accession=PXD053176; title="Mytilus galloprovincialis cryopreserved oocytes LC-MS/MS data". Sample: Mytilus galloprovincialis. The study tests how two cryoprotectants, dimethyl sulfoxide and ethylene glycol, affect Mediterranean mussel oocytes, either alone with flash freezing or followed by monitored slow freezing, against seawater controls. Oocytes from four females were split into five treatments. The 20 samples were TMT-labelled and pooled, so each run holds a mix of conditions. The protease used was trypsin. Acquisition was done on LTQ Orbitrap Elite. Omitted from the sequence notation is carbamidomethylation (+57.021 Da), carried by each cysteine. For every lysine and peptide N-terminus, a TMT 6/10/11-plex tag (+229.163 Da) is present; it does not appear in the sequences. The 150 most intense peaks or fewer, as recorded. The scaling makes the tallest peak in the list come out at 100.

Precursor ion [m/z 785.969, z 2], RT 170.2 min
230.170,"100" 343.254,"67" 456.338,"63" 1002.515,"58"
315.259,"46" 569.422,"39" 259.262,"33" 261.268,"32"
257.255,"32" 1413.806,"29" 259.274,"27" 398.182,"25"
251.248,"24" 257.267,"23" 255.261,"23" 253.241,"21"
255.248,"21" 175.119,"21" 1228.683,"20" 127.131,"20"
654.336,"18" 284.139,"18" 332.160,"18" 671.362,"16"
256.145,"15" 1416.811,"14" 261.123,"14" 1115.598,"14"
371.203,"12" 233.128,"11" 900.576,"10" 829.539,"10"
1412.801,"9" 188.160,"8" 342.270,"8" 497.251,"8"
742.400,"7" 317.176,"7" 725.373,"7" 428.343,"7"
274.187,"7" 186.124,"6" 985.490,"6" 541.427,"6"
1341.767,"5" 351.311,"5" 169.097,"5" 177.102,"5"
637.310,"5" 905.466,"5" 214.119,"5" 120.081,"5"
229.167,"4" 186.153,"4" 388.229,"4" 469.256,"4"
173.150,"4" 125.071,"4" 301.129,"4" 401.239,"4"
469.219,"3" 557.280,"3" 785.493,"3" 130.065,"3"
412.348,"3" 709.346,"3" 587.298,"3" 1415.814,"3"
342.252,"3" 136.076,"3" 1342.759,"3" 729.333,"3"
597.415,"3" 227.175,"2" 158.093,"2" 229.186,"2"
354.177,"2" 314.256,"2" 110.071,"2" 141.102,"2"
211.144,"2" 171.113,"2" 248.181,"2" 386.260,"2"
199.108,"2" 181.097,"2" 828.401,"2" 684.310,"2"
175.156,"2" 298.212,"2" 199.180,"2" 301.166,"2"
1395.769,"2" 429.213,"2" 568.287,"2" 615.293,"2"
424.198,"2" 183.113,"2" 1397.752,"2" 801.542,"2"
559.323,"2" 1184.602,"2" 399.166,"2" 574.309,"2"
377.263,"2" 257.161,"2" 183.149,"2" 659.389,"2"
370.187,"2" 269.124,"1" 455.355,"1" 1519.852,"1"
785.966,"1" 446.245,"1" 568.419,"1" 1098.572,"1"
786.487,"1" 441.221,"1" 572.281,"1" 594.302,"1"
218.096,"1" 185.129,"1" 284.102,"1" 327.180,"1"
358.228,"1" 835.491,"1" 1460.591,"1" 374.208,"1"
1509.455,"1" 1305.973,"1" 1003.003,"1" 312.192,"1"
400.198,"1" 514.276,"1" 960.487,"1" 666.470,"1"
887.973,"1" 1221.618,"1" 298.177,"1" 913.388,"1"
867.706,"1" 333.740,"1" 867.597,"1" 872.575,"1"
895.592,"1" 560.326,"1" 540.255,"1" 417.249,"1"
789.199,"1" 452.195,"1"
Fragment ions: 127.131 is reporter ion, 136.076 is immonium Y, 141.102 is int AP-CO, 158.093 is y(1)-NH3, 169.097 is int AP, 175.119 is y(1), 183.149 is int IP-CO, 186.124 is int NV-CO, 199.180 is int LI-CO, 211.144 is int IP, 214.119 is int NV, 227.175 is int LI, 230.170 is intact tag, 233.128 is int PY-CO, 256.145 is int PW-CO, 257.161 is y(2)-NH3, 261.123 is int PY, 274.187 is y(2), 284.139 is int PW, 301.129 is int WN, 315.259 is a(1), 332.160 is int PYA, 343.254 is b(1), 371.203 is y(3)-NH3, 374.208 is int IPY, 388.229 is y(3), 398.182 is int PWN, 400.198 is int WNV, 428.343 is a(2), 429.213 is int PYAP, 456.338 is b(2), 469.219 is int APWN, 497.251 is int PWNV, 541.427 is a(3), 557.280 is y(4)-NH3, 569.422 is b(3), 574.309 is y(4), 615.293 is int PYAPW, 654.336 is y(5)-NH3, 666.470 is b(4), 671.362 is y(5), 725.373 is y(6)-NH3, 729.333 is int PYAPWN, 742.400 is y(6), 785.966 is precursor^2, 801.542 is a(5), 829.539 is b(5), 872.575 is a(6), 900.576 is b(6), 905.466 is y(7), 985.490 is y(8)-NH3, 1002.515 is y(8), 1098.572 is y(9)-NH3, 1115.598 is y(9), 1228.683 is y(10)
Peptide: ILIPYAPWNVR
Confidence: very high, 99%
Modified residues: only the fixed ones | Formula: C74[13C]4H120N17[15N]O16 | Calculated mass: 1569.9234 Da | Cleavages seen: 10 of 10 | Taxon: Mytilus galloprovincialis | Measured neutral mass: 1569.923 Da